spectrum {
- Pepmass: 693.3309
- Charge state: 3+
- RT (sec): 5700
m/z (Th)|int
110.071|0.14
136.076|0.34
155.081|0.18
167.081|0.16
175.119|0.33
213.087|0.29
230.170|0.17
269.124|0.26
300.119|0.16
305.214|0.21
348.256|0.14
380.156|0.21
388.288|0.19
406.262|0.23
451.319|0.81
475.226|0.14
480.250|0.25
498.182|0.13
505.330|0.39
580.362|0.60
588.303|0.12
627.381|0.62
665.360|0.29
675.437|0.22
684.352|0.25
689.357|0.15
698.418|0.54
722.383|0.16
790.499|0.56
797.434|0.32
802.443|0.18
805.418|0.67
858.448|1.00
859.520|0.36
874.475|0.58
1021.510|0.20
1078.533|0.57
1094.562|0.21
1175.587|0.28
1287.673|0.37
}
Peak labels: 175.119 is y1 +R | 627.381 is y5 | 698.418 is y6 +A | 858.448 is y7 +C(cam) | 1021.510 is y8 +Y | 1078.533 is y9 +G | 1175.587 is y10 +P | 406.262 is b1 +(tmtpro)-T | 505.330 is b2 +V | 665.360 is b3 +C(cam) | 722.383 is b4 +G | 805.418 is b5-H3PO4 | 155.081 is int(PG) | 136.076 is imm Y | 305.214 is cleaved tag
Hits:
1. (tmtpro)-TVC(cam)GT(ph)PGYC(cam)APEILR, 99%
Molecular formula: C80[13C]7H142N21[15N]2O29PS2
Mass error: +0.5 ppm
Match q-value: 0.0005
Protein match: Calcium/calmodulin-dependent protein kinase type IV (Camk4, P13234)
Location: 196-210
Taxon: Rattus norvegicus
Neutral mass: 2076.971 Da

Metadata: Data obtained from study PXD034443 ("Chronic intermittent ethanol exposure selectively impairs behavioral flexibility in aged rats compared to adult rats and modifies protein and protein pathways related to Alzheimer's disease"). Material from Rattus norvegicus was analysed. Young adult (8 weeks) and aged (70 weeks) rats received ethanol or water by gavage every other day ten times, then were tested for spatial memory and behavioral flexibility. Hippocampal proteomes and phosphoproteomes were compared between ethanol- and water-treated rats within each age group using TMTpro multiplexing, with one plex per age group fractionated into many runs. The sample: material: hippocampus; time: aged (70 weeks old at start); extract: phosphopeptide enrichment; tmt mix: ethanol gavage and water gavage rats; fraction: 11. The proteins underwent trypsin digestion. Instrument used: Q Exactive HF.